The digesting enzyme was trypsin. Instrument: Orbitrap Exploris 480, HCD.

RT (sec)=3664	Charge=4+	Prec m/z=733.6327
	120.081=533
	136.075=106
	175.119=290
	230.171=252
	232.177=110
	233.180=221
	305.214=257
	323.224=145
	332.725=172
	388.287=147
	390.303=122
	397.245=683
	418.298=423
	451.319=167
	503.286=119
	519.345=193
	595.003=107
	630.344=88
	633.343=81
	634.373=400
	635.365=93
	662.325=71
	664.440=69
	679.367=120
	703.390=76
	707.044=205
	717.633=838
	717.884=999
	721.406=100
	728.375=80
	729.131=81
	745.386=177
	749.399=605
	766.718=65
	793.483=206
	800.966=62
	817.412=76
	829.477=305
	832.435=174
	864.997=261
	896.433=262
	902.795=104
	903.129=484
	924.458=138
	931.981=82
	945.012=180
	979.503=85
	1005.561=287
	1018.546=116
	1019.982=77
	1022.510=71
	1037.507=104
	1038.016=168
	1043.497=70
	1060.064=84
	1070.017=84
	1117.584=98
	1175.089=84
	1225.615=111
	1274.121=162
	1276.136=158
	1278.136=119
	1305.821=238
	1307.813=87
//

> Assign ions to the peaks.
120.08 (immonium F); 136.08 (immonium Y); 175.12 (y1); 305.21 (tag ion); 332.73 (y3++); 390.30 (a1); 397.25 (y4++); 418.30 (b1); 503.29 (y6++); 519.35 (b2); 630.34 (y11+++); 634.37 (b3); 664.44 (y3); 679.37 (y12+++); 717.63 (parent-CH4SO++++); 717.88 (parent-CH4SO++++ iso1); 721.41 (a4); 728.38 (y13+++); 729.13 (parent-H2O++++); 749.40 (b4); 766.72 (y14+++); 793.48 (y4); 800.97 (y8++); 829.48 (y9++); 832.44 (b5-CH4SO); 865.00 (y10++); 896.43 (b5); 945.01 (y11++); 979.50 (b6-CH4SO); 1005.56 (y6); 1018.55 (y12++); 1043.50 (b6); 1070.02 (b13++)

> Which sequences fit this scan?
[TMTpro]-ITDN[Deamidated]M[Oxidation]FC[Carbamidomethyl]AGYK[TMTpro]PDEGK[TMTpro]R
Estimated probability: 99%
Lower-ranked matches: none in contention

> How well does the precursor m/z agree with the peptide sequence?
Since the calculated m/z is 733.6345, the error works out to -2.4 ppm.